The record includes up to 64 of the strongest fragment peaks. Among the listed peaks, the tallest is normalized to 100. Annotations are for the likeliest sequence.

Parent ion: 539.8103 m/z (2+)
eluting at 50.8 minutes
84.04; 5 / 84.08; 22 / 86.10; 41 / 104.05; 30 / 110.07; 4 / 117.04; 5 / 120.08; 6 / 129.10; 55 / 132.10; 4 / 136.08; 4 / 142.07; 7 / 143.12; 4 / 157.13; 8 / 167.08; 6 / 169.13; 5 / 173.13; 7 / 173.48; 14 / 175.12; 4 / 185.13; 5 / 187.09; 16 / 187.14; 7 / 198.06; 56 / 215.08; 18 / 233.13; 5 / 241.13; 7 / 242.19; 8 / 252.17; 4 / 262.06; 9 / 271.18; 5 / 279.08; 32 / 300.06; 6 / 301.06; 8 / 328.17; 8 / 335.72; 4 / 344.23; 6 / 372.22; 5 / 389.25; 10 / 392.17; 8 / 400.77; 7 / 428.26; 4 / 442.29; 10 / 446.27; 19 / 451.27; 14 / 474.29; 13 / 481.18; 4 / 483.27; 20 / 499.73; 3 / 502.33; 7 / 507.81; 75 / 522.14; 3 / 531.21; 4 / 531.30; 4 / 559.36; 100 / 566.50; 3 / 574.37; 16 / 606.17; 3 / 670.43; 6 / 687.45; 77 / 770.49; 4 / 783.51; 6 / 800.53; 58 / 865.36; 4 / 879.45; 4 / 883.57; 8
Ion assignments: 132.10 y1 | 389.25 y3 | 502.33 y4 | 559.36 y5 | 687.45 y6 | 344.23 y6^2 | 800.53 y7 | 400.77 y7^2 | 474.29 y8^2 | 279.08 b2 | 392.17 b3 | 271.18 y2-NH3 | 372.22 y3-NH3 | 670.43 y6-NH3 | 335.72 y6-NH3^2 | 783.51 y7-NH3 | 883.57 y8-CH4SO | 442.29 y8-CH4SO^2 | 215.08 b2-CH4SO | 328.17 b3-CH4SO | 507.81 p-CH4SO^2 | 242.19 int. LK | 428.26 int. GITR | 84.08 Imm-K-NH3 | 86.10 Imm-L/I | 104.05 Imm-M
Candidate sequences:
1. MM[+15.9949]LKGITRL | highly likely
Chemical formula: C46H87N13O12S2 | Error: +2.0 ppm | Explained intensity: 61% | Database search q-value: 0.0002 | Species: Homo sapiens | Order not shown by the fragments: T7-R8

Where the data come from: The sample comes from Homo sapiens. Experimental condition: run type: fraction series; strain: SK-N-MC expressing HLA-A*02:01; material: cells; health: Ewing sarcoma; treatment: interferon gamma; dose: 100 IU/mL; time: 24 h; extract: HLA class I peptides (bb7.2 immunoprecipitation); fraction: 3. A protease was not used on the sample before the peptides were measured. The peptide ions were fragmented by HCD; the mass spectrometer was Orbitrap Fusion.